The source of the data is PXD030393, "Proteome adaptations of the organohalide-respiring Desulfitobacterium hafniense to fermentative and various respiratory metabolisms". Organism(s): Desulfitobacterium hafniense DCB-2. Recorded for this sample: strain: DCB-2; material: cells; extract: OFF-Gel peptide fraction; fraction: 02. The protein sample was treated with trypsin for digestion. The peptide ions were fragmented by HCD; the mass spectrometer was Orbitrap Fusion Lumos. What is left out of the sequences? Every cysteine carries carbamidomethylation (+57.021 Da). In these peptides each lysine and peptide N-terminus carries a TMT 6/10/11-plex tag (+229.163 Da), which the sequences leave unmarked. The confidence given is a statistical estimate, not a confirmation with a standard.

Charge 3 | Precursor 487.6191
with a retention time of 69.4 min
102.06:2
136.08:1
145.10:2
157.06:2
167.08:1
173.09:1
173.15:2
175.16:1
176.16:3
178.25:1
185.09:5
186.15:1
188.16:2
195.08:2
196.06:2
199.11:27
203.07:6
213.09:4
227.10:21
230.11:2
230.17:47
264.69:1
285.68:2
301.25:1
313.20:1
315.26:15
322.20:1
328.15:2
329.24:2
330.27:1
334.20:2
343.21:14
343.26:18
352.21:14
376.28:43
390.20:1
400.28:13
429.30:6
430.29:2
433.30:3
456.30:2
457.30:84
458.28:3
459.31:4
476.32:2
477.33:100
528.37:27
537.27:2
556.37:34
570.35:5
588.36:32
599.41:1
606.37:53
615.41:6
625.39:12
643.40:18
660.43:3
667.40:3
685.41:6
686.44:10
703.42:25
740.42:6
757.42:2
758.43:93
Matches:
* IGGVSDPETK | 0.99
Modifications: only the fixed ones; Calculated monoisotopic mass: 1459.8288 Da; Error: +4.6 ppm; Matched intensity: 91%; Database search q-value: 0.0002; Source protein: GMP synthase [glutamine-hydrolyzing] (guaA, B8FNW7); Measured neutral mass: 1459.835 Da; Order not shown by the fragments: none
Annotated peaks:
102.06:2 (Imm-E)
136.08:1 (unassigned)
145.10:2 (unassigned)
157.06:2 (unassigned)
167.08:1 (unassigned)
173.09:1 (unassigned)
173.15:2 (unassigned)
175.16:1 (unassigned)
176.16:3 (unassigned)
178.25:1 (unassigned)
185.09:5 (internal DP-CO)
186.15:1 (unassigned)
188.16:2 (unassigned)
195.08:2 (unassigned)
196.06:2 (unassigned)
199.11:27 (internal PE-CO)
203.07:6 (internal SD)
213.09:4 (internal DP)
227.10:21 (internal PE)
230.11:2 (unassigned)
230.17:47 (tag ion)
264.69:1 (unassigned)
285.68:2 (unassigned)
301.25:1 (unassigned)
313.20:1 (unassigned)
315.26:15 (a(1)+)
322.20:1 (unassigned)
328.15:2 (internal PET)
329.24:2 (unassigned)
330.27:1 (unassigned)
334.20:2 (unassigned)
343.21:14 (y(4)-H2O++)
343.26:18 (b(1)+)
352.21:14 (y(4)++)
376.28:43 (y(1)+)
390.20:1 (unassigned)
400.28:13 (b(2)+)
429.30:6 (a(3)+)
430.29:2 (unassigned)
433.30:3 (unassigned)
456.30:2 (unassigned)
457.30:84 (b(3)+)
458.28:3 (unassigned)
459.31:4 (y(2)-H2O+)
476.32:2 (unassigned)
477.33:100 (y(2)+)
528.37:27 (a(4)+)
537.27:2 (unassigned)
556.37:34 (b(4)+)
570.35:5 (unassigned)
588.36:32 (y(3)-H2O+)
599.41:1 (unassigned)
606.37:53 (y(3)+)
615.41:6 (a(5)+)
625.39:12 (b(5)-H2O+)
643.40:18 (b(5)+)
660.43:3 (unassigned)
667.40:3 (unassigned)
685.41:6 (y(4)-H2O+)
686.44:10 (unassigned)
703.42:25 (y(4)+)
740.42:6 (b(6)-H2O+)
757.42:2 (unassigned)
758.43:93 (b(6)+)